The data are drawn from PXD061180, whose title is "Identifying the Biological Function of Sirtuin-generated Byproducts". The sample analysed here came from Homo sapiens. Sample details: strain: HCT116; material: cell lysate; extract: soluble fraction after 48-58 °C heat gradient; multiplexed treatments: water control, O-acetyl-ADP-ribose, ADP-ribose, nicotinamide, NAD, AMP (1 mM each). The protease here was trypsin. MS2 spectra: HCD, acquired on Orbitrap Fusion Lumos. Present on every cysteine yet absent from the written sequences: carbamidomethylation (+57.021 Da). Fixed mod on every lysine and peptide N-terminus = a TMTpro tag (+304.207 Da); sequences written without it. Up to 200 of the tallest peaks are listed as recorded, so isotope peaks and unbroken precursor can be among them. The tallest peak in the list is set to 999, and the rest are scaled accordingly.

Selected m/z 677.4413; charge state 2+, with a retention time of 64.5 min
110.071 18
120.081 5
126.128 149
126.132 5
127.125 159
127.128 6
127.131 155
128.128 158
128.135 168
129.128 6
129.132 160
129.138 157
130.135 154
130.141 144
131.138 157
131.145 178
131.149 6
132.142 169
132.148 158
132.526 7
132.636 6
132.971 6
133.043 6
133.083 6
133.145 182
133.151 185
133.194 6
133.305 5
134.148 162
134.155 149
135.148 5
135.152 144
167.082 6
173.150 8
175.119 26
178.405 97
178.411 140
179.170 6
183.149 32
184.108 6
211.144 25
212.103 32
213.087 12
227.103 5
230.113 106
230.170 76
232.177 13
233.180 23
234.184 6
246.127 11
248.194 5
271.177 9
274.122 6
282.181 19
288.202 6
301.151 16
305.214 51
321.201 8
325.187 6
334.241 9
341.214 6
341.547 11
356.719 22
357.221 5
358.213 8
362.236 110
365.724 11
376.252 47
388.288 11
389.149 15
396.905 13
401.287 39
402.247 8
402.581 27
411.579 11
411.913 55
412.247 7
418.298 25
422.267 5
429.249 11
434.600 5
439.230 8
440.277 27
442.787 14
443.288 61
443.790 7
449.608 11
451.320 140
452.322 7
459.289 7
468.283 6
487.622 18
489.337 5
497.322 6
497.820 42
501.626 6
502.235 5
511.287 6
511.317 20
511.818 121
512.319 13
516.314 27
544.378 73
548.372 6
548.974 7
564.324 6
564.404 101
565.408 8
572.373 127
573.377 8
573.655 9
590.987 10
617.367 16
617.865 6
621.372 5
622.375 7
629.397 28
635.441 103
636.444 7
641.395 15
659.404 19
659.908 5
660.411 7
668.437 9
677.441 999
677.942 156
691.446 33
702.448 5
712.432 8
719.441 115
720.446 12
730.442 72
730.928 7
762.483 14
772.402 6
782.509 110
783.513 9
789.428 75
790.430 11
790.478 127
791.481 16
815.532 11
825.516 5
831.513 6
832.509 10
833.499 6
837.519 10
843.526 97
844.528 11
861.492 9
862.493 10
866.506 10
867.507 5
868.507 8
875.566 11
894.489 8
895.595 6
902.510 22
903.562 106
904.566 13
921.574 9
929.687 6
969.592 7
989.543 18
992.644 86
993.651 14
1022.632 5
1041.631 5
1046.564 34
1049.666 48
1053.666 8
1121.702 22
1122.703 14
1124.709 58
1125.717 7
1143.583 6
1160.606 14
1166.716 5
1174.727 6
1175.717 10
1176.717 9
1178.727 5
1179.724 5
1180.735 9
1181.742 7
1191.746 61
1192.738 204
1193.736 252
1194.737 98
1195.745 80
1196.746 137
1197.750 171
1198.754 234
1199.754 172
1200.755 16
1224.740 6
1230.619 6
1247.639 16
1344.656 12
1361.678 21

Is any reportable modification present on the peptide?
No, none.

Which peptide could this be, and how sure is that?
GPIFALK
Probability: 0.95
Lower-ranked matches: nothing close

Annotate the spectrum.
Imm-F (120.081), tag reporter (126.128), tag reporter (126.132), tag reporter (127.125), tag reporter (127.128), tag reporter (127.131), tag reporter (128.128), tag reporter (128.135), tag reporter (129.128), tag reporter (129.132), tag reporter (129.138), tag reporter (130.135), tag reporter (130.141), tag reporter (131.138), tag reporter (131.145), tag reporter (131.149), tag reporter (132.142), tag reporter (132.148), tag reporter (133.145), tag reporter (133.151), tag reporter (134.148), tag reporter (134.155), tag reporter (135.148), tag reporter (135.152), tag ion (305.214), a1 (334.241), internal PIF (358.213), b1 (362.236), internal PIFA (429.249), y1 (451.320), y1 iso1 (452.322), b2 (459.289), a3 (544.378), y2 (564.404), y2 iso1 (565.408), b3 (572.373), b3 iso1 (573.377), y3 (635.441), y3 iso1 (636.444), parent-18^2 (668.437), parent^2 (677.441), parent^2 iso1 (677.942), a4 (691.446), b4 (719.441), b4 iso1 (720.446), a5 (762.483), y4 (782.509), y4 iso1 (783.513), b5 (790.478), b5 iso1 (791.481), a6 (875.566), y5 (895.595), b6 (903.562), b6 iso1 (904.566), y6 (992.644), y6 iso1 (993.651)